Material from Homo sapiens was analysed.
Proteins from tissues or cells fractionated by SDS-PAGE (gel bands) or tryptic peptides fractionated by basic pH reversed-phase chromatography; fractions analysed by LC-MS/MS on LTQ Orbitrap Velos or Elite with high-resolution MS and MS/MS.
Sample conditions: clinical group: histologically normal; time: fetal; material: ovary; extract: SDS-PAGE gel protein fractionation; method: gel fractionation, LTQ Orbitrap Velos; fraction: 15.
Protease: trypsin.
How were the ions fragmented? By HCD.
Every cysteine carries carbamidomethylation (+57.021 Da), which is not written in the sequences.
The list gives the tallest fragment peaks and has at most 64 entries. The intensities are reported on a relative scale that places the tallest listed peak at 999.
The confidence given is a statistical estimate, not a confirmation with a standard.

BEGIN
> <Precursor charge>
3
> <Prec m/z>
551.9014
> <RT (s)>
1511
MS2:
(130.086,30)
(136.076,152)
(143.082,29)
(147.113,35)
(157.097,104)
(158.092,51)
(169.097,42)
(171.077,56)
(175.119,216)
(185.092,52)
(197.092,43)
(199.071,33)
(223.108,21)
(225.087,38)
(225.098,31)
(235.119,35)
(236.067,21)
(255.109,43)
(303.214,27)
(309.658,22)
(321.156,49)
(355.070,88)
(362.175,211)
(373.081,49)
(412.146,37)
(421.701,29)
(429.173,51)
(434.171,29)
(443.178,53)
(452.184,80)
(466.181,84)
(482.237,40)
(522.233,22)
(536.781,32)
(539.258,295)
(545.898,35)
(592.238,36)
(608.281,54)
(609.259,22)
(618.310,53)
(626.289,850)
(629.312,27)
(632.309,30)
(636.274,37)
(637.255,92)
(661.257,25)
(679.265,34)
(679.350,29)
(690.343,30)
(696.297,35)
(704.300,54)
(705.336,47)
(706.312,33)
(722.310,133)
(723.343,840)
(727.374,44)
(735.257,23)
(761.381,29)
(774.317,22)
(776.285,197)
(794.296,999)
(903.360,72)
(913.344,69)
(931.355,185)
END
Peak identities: 794.296 is b6 | 626.289 is y6 | 723.343 is y7 | 539.258 is y5 | 175.119 is y1 | 362.175 is y7(2+) | 776.285 is b6-H2O | 931.355 is b7 | 136.076 is imm Y | 157.097 is int PS-CO | 466.181 is b7(2+) | 903.360 is a7 | 913.344 is b7-H2O | 608.281 is y6-H2O | 185.092 is int PS | 429.173 is b3 | 158.092 is y1-NH3 | 321.156 is y2-NH3 | 705.336 is y7-H2O | 482.237 is y4 | 412.146 is b3-NH3 | 592.238 is b4 | 235.119 is int HP | 545.898 is precursor-H2O(3+) | 679.265 is b5 | 706.312 is y7-NH3 | 421.701 is y8-H2O(2+) | 661.257 is b5-H2O | 609.259 is y6-NH3 | 522.233 is y5-NH3
Sequence: (ac)-DRDYSDHPSGGSYR (0.99)
Molecular formula: C68H96N22O27
Explained intensity: 77%
Stretches of unproven order: D1-D3, G11-Y13